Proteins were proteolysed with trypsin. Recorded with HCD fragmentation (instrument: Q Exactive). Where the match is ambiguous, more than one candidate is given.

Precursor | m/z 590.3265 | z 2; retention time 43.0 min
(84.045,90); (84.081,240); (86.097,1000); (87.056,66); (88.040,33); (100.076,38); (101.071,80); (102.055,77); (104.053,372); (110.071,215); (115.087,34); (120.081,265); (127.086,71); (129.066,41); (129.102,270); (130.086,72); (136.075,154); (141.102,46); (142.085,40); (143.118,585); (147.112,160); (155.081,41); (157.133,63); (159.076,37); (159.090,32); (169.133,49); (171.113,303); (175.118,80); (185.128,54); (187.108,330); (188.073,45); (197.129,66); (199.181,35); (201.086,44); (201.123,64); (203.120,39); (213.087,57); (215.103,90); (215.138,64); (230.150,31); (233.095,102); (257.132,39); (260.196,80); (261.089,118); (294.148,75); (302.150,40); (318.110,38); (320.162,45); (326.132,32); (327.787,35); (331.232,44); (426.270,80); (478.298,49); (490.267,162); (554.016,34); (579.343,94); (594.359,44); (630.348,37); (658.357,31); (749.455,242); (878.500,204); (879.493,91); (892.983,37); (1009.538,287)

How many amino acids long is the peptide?
Residue count: 11.

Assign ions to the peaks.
[(84.045, "imm E-H2O"), (84.081, "imm K-NH3"), (86.097, "imm L/I"), (102.055, "imm E"), (104.053, "imm M"), (120.081, "imm F"), (129.102, "y1-H2O"), (130.086, "y1-NH3"), (143.118, "a2"), (147.112, "y1"), (157.133, "internal-AL-CO"), (171.113, "b2"), (185.128, "internal-AL"), (197.129, "internal-IT-H2O"), (215.138, "internal-IT"), (233.095, "internal-ME-CO"), (260.196, "y2"), (261.089, "internal-ME"), (302.150, "b3"), (318.110, "internal-MEG"), (320.162, "internal-TFA"), (331.232, "y3"), (478.298, "y4"), (579.343, "y5"), (749.455, "y7"), (878.500, "y8"), (1009.538, "y9")]

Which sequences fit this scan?
AVMEGITFALK
Chance of being right: 0.99
Lower-ranked matches: n/a

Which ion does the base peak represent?
m/z 86.097 is assigned as imm L/I, that is, the immonium ion of leucine or isoleucine.

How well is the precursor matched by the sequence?
The expected m/z is 590.3257, making the error +1.3 ppm.

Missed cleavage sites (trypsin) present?
Missed cleavages: none.

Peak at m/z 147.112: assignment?
The signal at m/z 147.112 is annotated y1: the last residue (K), charge 1+.